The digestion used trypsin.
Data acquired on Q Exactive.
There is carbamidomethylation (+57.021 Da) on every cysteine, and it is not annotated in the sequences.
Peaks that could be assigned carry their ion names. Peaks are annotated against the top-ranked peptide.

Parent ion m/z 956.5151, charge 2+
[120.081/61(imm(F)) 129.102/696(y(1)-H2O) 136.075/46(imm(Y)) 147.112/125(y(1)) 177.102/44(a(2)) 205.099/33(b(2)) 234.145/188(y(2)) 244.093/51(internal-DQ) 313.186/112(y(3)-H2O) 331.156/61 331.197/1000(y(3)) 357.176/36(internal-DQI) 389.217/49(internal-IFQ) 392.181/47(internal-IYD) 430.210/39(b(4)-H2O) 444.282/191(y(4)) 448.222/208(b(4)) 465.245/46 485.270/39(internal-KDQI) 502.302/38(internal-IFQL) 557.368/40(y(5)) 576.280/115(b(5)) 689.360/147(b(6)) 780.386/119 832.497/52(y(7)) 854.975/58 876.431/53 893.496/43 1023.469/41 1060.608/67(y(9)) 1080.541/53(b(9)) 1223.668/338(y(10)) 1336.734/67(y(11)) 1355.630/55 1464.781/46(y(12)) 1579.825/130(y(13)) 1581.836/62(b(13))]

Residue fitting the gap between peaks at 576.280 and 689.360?
Gap of 113.080 observed, consistent with residue mass 113.084 for leucine or isoleucine (L/I).

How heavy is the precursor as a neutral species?
Neutral mass = 2 × (m/z − 1.00728) = 1911.016 Da.

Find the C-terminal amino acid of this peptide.
Lysine (K)

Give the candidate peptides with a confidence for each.
#1 GFKDQIYDIFQLLPSK (prob. 99%)

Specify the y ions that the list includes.
y1, y2, y3, y4, y5, y7, y9, y10, y11, y12 and y13.

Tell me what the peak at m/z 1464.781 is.
mz=1464.781; ion=y(12); description=the last 12 residues (QIYDIFQLLPSK), charge 1+

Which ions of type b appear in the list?
b2, b4, b5, b6, b9 and b13.